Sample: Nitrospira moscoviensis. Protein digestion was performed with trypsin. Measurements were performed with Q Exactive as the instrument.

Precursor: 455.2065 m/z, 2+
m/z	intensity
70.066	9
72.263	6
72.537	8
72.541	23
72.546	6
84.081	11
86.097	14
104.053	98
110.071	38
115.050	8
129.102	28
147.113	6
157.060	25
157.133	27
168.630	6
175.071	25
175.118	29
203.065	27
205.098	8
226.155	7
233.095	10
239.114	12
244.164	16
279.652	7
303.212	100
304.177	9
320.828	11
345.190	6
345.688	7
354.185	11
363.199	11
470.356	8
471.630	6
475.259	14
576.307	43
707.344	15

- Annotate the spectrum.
  175.12 y1 +R, 303.21 y2 +K, 475.26 y4 +GD, 576.31 y5 +T, 707.34 y6 +M, 203.07 b2 +SD, 279.65 y5-H2O 2+, 175.07 a2, 205.10 int MT-CO, 233.10 int MT, 84.08 immonium K-NH3, 104.05 immonium M

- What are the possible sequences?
  SDMTGDKR
Match probability: 99%

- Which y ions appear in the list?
  y1, y2, y4, y5 and y6.